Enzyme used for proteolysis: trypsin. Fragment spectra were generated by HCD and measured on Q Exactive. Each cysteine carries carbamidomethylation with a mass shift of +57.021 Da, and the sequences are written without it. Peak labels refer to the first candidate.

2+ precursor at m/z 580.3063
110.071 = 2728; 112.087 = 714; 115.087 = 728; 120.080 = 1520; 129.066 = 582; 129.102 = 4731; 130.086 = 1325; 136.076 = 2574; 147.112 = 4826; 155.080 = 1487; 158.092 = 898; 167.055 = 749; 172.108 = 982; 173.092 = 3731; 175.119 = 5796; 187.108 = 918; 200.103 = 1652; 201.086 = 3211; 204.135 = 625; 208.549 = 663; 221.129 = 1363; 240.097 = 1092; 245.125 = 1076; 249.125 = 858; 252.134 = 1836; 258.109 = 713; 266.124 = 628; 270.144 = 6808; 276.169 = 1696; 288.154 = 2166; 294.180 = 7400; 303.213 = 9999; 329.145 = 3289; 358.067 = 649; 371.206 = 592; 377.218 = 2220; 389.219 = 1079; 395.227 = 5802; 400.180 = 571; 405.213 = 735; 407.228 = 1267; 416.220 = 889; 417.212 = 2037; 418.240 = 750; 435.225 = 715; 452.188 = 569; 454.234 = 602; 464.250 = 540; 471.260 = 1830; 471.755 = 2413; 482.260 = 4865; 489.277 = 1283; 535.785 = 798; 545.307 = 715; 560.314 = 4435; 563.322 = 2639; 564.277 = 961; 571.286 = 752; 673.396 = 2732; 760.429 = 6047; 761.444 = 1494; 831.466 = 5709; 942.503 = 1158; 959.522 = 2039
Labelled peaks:
imm R-NH3 112.087
y1-NH3 158.092
internal-QA-CO 172.108
a2 173.092
y1 175.119
internal-QA 200.103
b2 201.086
internal-EQ-H2O 240.097
internal-EQ 258.109
y2 303.213
b3 329.145
b4 400.180
y8-H2O²⁺ 407.228
y3 418.240
y9-NH3²⁺ 471.755
y4 489.277
y10-H2O²⁺ 535.785
y5 560.314
y6 673.396
y7 760.429
y8 831.466
y9-NH3 942.503
y9 959.522
Suggested sequence: AEQASLAADKR (almost certain, 99%)
Molecular formula: C47H82N16O18; Cleavages seen: 9 of 10; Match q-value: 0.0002; Precursor neutral mass: 1158.598 Da; Residues whose order the peaks leave open: A1-E2